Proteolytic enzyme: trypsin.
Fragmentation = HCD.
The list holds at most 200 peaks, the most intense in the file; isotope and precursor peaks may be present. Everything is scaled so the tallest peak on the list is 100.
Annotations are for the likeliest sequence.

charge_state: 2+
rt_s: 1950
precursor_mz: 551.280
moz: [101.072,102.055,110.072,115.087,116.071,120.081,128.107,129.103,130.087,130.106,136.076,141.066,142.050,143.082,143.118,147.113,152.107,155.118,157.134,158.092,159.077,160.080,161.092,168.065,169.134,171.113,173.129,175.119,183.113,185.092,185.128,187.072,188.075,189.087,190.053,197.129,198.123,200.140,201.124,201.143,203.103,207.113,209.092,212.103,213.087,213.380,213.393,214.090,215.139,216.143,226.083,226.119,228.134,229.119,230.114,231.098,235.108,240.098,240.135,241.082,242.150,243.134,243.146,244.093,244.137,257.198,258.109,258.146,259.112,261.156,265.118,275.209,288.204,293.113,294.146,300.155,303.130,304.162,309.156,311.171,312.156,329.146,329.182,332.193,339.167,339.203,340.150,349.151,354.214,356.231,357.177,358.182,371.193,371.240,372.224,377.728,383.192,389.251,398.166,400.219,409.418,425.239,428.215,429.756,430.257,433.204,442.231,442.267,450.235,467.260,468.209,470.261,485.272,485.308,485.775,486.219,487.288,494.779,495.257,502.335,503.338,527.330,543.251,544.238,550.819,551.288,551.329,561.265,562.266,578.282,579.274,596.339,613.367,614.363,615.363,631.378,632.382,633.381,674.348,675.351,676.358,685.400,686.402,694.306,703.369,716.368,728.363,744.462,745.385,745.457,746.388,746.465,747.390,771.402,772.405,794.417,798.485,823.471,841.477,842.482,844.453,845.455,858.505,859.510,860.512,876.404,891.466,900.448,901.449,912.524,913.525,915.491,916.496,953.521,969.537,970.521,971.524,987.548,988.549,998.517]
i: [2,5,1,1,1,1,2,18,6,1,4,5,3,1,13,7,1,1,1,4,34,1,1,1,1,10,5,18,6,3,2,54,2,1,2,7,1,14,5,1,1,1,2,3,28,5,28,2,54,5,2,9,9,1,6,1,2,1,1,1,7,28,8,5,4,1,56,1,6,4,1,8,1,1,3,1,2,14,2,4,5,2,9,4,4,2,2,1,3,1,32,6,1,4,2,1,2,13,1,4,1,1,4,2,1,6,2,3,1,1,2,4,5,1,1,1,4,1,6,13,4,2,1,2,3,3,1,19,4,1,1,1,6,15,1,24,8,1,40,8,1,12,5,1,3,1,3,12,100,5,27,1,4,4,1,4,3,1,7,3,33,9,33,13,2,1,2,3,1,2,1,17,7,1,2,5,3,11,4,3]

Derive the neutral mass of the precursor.
It is 1100.545 Da, since (m/z − 1.00728) × 2 gives that value.

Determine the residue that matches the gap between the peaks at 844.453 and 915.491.
The peaks are 71.038 apart, matching alanine (A) with residue mass 71.037.

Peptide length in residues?
Length: 10 residues.

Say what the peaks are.
175.119 = y1 +R, 304.162 = y2 +E, 433.204 = y3 +E, 561.265 = y4 +Q, 674.348 = y5 +L, 745.385 = y6 +A, 844.453 = y7 +V, 915.491 = y8 +A, 187.072 = b2 +N(+0.98)A, 258.109 = b3 +A, 357.177 = b4 +V, 428.215 = b5 +A, 158.092 = y1-NH3, 543.251 = y4-H2O, 544.238 = y4-NH3, 728.363 = y6-NH3, 240.098 = b3-H2O, 241.082 = b3-NH3, 339.167 = b4-H2O, 340.150 = b4-NH3, 159.077 = a2, 230.114 = a3, 329.182 = a4, 400.219 = a5, 115.087 = int AA-CO, 143.082 = int AA, 143.118 = int AV-CO, 157.134 = int AL-CO, 171.113 = int AV, 185.128 = int AL, 242.150 = int LQ, 371.193 = int LQE, 442.231 = int ALQE, 101.072 = immonium Q, 102.055 = immonium E, 160.080 = a2 isotope, 188.075 = b2 isotope, 259.112 = b3 isotope, 358.182 = b4 isotope, 562.266 = y4 isotope, 675.351 = y5 isotope, 676.358 = y5 2nd isotope, 746.388 = y6 isotope, 747.390 = y6 2nd isotope, 845.455 = y7 isotope, 916.496 = y8 isotope

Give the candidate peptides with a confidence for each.
N(+0.98)AAVALQEER, very strong, 98%

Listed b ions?
b2, b3, b4 and b5.

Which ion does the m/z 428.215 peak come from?
Peak m/z 428.215 -> b5: the first 5 residues (NAAVA), charge 1+.